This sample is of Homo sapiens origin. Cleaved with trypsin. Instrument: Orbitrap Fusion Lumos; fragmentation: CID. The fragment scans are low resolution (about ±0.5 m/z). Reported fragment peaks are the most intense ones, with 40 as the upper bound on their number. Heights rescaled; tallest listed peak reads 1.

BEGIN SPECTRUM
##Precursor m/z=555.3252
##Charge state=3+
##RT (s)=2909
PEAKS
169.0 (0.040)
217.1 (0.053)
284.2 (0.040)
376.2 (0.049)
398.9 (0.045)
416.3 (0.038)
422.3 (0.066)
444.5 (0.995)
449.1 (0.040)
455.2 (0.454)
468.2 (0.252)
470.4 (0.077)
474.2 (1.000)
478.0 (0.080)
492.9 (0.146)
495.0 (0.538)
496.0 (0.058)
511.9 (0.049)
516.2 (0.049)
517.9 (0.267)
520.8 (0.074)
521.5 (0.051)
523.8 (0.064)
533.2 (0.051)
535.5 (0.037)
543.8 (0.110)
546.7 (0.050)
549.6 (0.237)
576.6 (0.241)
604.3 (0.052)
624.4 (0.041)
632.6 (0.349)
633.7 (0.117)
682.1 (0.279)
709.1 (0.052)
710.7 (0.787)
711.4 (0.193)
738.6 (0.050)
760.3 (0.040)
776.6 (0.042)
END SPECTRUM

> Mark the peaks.
376.2	y1
444.5	y4++
495.0	y5++
576.6	y6++
682.1	y8++
455.2	y8+++
710.7	y9++
474.2	y9+++
517.9	y10+++
284.2	b3-H2O
217.1	a2
549.6	precursor-H2O+++

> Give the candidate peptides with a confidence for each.
IMGPNYTPGK(+229.16)K(+229.16) (confident, 99%)